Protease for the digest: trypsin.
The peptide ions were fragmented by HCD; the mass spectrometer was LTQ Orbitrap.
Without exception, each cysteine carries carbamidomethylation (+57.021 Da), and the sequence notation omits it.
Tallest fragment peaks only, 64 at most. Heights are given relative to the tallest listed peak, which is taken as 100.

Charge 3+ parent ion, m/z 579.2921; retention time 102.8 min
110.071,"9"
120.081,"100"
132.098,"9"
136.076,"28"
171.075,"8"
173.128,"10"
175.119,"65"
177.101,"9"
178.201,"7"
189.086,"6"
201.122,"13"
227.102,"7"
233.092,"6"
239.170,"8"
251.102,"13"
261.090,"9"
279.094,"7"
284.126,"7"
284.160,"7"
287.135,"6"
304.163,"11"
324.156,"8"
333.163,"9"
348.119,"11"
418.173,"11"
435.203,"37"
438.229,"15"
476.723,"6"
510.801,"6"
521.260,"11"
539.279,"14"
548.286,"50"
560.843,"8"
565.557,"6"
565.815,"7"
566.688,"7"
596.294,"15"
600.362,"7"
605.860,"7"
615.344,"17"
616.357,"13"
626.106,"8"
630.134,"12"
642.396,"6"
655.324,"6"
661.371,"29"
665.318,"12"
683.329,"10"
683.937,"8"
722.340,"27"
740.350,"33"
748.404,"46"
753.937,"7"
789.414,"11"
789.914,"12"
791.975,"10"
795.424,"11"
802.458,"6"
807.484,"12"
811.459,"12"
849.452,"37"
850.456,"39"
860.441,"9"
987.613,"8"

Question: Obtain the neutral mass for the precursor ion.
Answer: Mass (neutral) 1734.854 Da, computed as (m/z − 1.00728) × 3.

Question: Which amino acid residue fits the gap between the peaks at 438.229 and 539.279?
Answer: A gap of 101.050 fits threonine (T), residue mass 101.048.

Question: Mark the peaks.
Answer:
  120.081 Imm-F
  175.119 y1
  548.286 y4
  748.404 y6
  850.456 y7 isotope
  435.203 y3
  849.452 y7
  740.350 b9
  661.371 y5
  722.340 b9-H2O
  438.229 b5
  596.294 b7
  539.279 b6
  201.122 int SL
  665.318 b8-H2O
  304.163 y2
  418.173 y3-NH3
  683.329 b8
  173.128 int SL-CO
  261.090 int ME
  239.170 a2
  171.075 int TS-H2O
  189.086 int TS
  287.135 y2-NH3

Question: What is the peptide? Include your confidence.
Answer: [Dimethyl:2H(4)]-SFGGGTGSGFTSLLMER (0.90)

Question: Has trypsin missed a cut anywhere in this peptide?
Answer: No, none.

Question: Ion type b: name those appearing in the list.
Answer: b5, b6, b7, b8 and b9.